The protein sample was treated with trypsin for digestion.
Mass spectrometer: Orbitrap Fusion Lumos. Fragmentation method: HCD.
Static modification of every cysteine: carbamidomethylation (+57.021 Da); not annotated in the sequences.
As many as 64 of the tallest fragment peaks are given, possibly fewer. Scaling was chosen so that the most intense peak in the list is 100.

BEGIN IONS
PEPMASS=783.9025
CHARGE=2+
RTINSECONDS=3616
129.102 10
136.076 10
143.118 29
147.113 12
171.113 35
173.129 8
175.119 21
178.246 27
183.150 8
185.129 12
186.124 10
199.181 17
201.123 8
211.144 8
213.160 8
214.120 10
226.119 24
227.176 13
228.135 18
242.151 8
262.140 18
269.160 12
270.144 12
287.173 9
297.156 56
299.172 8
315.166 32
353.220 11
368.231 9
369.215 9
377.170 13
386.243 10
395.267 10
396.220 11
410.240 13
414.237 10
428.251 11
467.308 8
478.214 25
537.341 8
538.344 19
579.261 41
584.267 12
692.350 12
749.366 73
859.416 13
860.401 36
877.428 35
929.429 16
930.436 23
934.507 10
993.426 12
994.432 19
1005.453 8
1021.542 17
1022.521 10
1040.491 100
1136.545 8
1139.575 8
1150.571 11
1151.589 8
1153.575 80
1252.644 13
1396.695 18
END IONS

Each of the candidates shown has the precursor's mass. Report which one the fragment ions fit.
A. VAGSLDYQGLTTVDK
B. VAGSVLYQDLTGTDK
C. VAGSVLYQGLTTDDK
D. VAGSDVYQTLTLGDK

VAGSVLYQGLTTDDK (C). Series b and y, matched ions: 9 for A, 12 for B, 16 for C and 7 for D.

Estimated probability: 0.99
Peak annotations: [(129.102, "y1-H2O"), (136.076, "immonium Y"), (143.118, "a2"), (147.113, "y1"), (171.113, "b2"), (213.160, "int VL"), (228.135, "b3"), (262.140, "y2"), (287.173, "a4"), (297.156, "b4-H2O"), (299.172, "int QGL"), (315.166, "b4"), (377.170, "y3"), (386.243, "a5"), (396.220, "b5-H2O"), (414.237, "b5"), (478.214, "y4"), (579.261, "y5"), (692.350, "y6"), (749.366, "y7"), (859.416, "y8-H2O"), (860.401, "y8-NH3"), (877.428, "y8"), (1040.491, "y9"), (1136.545, "y10-NH3"), (1153.575, "y10"), (1252.644, "y11"), (1396.695, "y13")]